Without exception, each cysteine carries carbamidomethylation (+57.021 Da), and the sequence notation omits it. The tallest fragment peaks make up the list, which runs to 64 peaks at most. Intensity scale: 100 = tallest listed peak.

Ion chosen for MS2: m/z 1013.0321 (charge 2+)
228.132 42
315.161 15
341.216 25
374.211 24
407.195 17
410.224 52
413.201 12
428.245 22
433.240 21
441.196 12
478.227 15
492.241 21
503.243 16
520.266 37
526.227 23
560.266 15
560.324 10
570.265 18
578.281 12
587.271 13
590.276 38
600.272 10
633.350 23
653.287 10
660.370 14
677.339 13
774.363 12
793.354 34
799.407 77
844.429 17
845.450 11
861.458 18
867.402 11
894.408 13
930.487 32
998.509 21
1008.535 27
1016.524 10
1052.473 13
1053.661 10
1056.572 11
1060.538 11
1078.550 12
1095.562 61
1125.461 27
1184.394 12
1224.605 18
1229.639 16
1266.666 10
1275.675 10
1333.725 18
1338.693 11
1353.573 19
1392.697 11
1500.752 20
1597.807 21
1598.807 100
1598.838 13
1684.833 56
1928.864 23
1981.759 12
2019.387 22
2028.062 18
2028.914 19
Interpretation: LNLSPYLESFEVISAGASK
Chance of being right: 99%
Modified residues: none; Molecular formula: C92H145N21O30; Intensity explained: 43%; Cleavages seen: 11 of 18; Protein's organism: Mus musculus; Neutral mass: 2024.050 Da; Order not fixed by the main ion series: L1-N2, Y6-L7, E11-V12, A15-K19
Labelled peaks:
  228.132 b2
  341.216 b3
  428.245 b4
  433.240 y5
  503.243 y6-NH3
  520.266 y6
  590.276 int(PYLES)
  633.350 y7
  799.407 y15^2
  844.429 y9-NH3
  861.458 y9
  930.487 b8
  1008.535 y10
  1078.550 y11-NH3
  1095.562 y11
  1224.605 y12
  1392.697 b12
  1500.752 y14
  1597.807 y15
  1684.833 y16

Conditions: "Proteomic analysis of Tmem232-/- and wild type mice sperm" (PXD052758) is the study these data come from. Origin (species): Mus musculus. Conditions of this sample: material: sperm from caudal epididymis; time: 8 weeks old; multiplexed genotypes: Tmem232 knockout and wild type. The protease here was trypsin. The instrument was timsTOF Pro. Note that fragments of known charge are reported as if singly charged.